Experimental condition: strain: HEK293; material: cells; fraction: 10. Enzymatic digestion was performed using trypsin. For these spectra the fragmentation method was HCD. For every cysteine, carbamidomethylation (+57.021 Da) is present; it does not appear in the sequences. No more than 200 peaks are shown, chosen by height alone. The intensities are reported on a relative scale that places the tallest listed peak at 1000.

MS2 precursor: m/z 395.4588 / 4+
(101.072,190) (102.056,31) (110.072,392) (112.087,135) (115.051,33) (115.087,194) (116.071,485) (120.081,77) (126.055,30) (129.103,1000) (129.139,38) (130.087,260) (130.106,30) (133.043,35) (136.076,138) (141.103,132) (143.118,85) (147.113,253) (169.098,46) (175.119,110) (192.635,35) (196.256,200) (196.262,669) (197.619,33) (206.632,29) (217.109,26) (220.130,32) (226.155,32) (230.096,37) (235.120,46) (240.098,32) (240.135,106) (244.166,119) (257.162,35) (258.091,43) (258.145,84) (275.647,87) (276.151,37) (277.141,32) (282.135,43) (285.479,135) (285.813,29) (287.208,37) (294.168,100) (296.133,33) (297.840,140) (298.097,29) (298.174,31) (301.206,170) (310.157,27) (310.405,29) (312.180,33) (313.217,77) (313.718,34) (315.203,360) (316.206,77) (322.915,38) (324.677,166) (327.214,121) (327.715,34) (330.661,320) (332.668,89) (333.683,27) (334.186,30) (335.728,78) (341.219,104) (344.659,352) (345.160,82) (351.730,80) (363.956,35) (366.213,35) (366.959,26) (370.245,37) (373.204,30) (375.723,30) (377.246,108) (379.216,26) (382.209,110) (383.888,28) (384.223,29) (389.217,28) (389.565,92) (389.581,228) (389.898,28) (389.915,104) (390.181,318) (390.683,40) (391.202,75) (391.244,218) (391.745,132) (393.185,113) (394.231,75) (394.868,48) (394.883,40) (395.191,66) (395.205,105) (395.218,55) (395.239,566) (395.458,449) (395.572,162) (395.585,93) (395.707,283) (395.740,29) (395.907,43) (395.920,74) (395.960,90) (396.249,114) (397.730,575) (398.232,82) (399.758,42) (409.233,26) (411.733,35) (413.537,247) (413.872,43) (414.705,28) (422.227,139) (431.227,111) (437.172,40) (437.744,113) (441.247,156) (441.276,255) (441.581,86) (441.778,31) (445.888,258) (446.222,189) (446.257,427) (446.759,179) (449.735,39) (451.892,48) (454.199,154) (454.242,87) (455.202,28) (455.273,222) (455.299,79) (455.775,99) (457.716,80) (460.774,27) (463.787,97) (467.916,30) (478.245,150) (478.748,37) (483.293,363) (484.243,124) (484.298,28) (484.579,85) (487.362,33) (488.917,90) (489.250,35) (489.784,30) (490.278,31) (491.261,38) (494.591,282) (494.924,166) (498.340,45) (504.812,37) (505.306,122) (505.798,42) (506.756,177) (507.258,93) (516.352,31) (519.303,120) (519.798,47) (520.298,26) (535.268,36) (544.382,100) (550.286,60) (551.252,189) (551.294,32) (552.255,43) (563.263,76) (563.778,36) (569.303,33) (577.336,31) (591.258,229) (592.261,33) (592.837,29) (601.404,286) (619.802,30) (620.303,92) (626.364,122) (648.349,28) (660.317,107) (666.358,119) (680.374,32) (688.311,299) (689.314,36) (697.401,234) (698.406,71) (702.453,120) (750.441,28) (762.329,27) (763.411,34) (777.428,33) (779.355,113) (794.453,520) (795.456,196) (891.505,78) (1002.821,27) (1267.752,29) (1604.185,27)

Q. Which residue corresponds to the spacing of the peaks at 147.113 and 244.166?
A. The residue mass of proline (P) is 97.053, which matches the gap of 97.053.

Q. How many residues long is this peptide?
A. Residues: 13.

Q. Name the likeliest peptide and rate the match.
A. PCHRHPPAERPPK [99%]

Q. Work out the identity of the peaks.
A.
imm. E: 102.056
imm. H: 110.072
imm. R-NH3: 112.087
y1-H2O: 129.103
y1-NH3: 130.087
y1-H2O iso1: 130.106
imm. C(cam): 133.043
y1: 147.113
y2-H2O: 226.155
a2: 230.096
y2: 244.166
b2: 258.091
y8^3: 297.840
y8^3 iso1: 298.174
y3: 341.219
b5^2: 344.659
b5^2 iso1: 345.160
y7-NH3^2: 389.217
parent-NH3^4: 391.202
b6^2: 393.185
internal-PPAE: 395.191
parent^4: 395.458
parent^4 iso1: 395.707
y7^2: 397.730
y7^2 iso1: 398.232
b10^3: 413.537
b10^3 iso1: 413.872
internal-HRH: 431.227
y8-NH3^2: 437.744
y11^3: 441.247
y11^3 iso1: 441.581
b11^3: 445.888
b11^3 iso1: 446.222
y8^2: 446.257
y8^2 iso1: 446.759
internal-CHR: 454.199
internal-PAER: 454.242
internal-CHR iso1: 455.202
b12^3: 478.245
y12^3: 494.591
y12^3 iso1: 494.924
b4: 551.252
internal-PPAER: 551.294
b4 iso1: 552.255
internal-CHRH: 591.258
internal-CHRH iso1: 592.261
y10^2: 592.837
b10^2: 619.802
y5: 626.364
internal-PPAERP: 648.349
a5: 660.317
y6-NH3: 680.374
b5: 688.311
b5 iso1: 689.314
y6: 697.401
y6 iso1: 698.406
y7-NH3: 777.428
y7: 794.453
y7 iso1: 795.456
y8: 891.505

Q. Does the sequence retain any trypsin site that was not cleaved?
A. Uncut after R4; total 1.